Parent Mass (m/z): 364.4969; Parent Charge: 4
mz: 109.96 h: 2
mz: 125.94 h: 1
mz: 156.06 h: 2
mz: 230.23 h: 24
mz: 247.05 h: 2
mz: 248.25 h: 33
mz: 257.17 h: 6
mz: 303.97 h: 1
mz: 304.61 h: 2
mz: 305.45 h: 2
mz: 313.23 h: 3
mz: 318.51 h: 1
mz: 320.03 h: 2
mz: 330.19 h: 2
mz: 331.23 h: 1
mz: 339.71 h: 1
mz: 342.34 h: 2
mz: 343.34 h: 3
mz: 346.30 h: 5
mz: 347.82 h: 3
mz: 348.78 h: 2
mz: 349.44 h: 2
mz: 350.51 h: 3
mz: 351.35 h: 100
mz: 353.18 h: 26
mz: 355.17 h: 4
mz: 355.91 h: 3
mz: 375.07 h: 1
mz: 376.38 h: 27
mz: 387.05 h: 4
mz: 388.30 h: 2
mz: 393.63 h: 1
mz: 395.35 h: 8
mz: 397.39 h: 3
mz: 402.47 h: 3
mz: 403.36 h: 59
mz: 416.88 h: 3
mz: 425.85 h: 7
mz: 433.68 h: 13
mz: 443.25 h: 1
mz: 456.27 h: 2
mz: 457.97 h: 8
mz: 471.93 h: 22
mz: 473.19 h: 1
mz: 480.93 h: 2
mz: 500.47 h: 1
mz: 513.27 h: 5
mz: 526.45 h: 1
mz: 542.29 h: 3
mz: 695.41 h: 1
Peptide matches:
  (tmt)-LLGLLFPLLAR (0.90)
Molecular formula: C69[13C]4H124N15[15N]O14; Mass error: -0.2 ppm; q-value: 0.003; From protein: Importin-4 (IPO4, Q8TEX9); Protein positions: 941-951; Residues whose order the peaks leave open: L2-G3, L4-R11
Assignments:
mz: 109.96 h: 2 label: n/a
mz: 125.94 h: 1 label: n/a
mz: 156.06 h: 2 label: n/a
mz: 230.23 h: 24 label: n/a
mz: 247.05 h: 2 label: n/a
mz: 248.25 h: 33 label: n/a
mz: 257.17 h: 6 label: n/a
mz: 303.97 h: 1 label: n/a
mz: 304.61 h: 2 label: n/a
mz: 305.45 h: 2 label: n/a
mz: 313.23 h: 3 label: n/a
mz: 318.51 h: 1 label: n/a
mz: 320.03 h: 2 label: n/a
mz: 330.19 h: 2 label: n/a
mz: 331.23 h: 1 label: n/a
mz: 339.71 h: 1 label: n/a
mz: 342.34 h: 2 label: n/a
mz: 343.34 h: 3 label: b1
mz: 346.30 h: 5 label: n/a
mz: 347.82 h: 3 label: n/a
mz: 348.78 h: 2 label: n/a
mz: 349.44 h: 2 label: n/a
mz: 350.51 h: 3 label: n/a
mz: 351.35 h: 100 label: n/a
mz: 353.18 h: 26 label: n/a
mz: 355.17 h: 4 label: n/a
mz: 355.91 h: 3 label: n/a
mz: 375.07 h: 1 label: n/a
mz: 376.38 h: 27 label: n/a
mz: 387.05 h: 4 label: n/a
mz: 388.30 h: 2 label: n/a
mz: 393.63 h: 1 label: n/a
mz: 395.35 h: 8 label: n/a
mz: 397.39 h: 3 label: n/a
mz: 402.47 h: 3 label: n/a
mz: 403.36 h: 59 label: n/a
mz: 416.88 h: 3 label: n/a
mz: 425.85 h: 7 label: n/a
mz: 433.68 h: 13 label: n/a
mz: 443.25 h: 1 label: n/a
mz: 456.27 h: 2 label: n/a
mz: 457.97 h: 8 label: n/a
mz: 471.93 h: 22 label: y8++
mz: 473.19 h: 1 label: n/a
mz: 480.93 h: 2 label: n/a
mz: 500.47 h: 1 label: n/a
mz: 513.27 h: 5 label: b3
mz: 526.45 h: 1 label: n/a
mz: 542.29 h: 3 label: n/a
mz: 695.41 h: 1 label: n/a

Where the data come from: Source organism: Homo sapiens. The sample: material: cells; health: high grade serous ovarian cancer; extract: acetyl-lysine peptide enrichment (acetylome); multiplexed conditions: cell line pairs (platinum-sensitive and resistant), carboplatin 8 h, 24 h or vehicle, plus bridge channel. Digestion protease: trypsin. Data were collected with CID fragmentation on Orbitrap Fusion. Fragment masses are of low resolution, good to about 0.5 m/z.